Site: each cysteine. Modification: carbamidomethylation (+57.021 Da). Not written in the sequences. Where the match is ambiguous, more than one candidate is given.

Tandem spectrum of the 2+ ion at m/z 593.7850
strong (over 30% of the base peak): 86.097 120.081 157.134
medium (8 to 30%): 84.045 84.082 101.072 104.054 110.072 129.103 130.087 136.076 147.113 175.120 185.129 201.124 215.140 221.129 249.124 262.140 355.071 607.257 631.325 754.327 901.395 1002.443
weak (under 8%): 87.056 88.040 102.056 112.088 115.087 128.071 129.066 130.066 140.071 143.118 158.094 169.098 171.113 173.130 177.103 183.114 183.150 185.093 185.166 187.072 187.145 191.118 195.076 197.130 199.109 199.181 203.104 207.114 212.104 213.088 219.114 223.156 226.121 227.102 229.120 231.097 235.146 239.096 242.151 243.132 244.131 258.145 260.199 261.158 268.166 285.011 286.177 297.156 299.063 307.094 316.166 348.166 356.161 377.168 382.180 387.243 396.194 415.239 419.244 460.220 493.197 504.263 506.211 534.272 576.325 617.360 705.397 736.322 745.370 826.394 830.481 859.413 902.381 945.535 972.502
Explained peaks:
ion	m/z
y1	147.11
y2	262.14
y3	377.17
y4	506.21
y5	607.26
y6	754.33
y7	901.40
y8	1002.44
b2	185.13
b3	286.18
y1-H2O	129.10
y1-NH3	130.09
y2-H2O	244.13
y6-H2O	736.32
b3-H2O	268.17
b4-H2O	415.24
a2	157.13
IT-CO internal	187.15
IT-H2O internal	197.13
TE-CO internal	203.10
TE-H2O internal	213.09
IT internal	215.14
TF-CO internal	221.13
TE internal	231.10
TF internal	249.12
TFF internal	396.19
FTED internal	493.20
imm(E-H2O)	84.05
imm(K-NH3)	84.08
imm(L/I)	86.10
imm(D)	88.04
imm(E)	102.06
imm(F)	120.08
Peptide call: AITFFTEDDK (0.99)
Precursor mass error: +0.1 ppm | Backbone bonds with an ion: 8 of 9 | Species: Homo sapiens | Precursor neutral mass: 1185.555 Da

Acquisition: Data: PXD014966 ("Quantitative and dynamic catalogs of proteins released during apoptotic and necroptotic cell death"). organism=Homo sapiens. Experimental condition: time: 3 h; method: label-free. The peptides result from digestion with trypsin. Ions fragmented via HCD.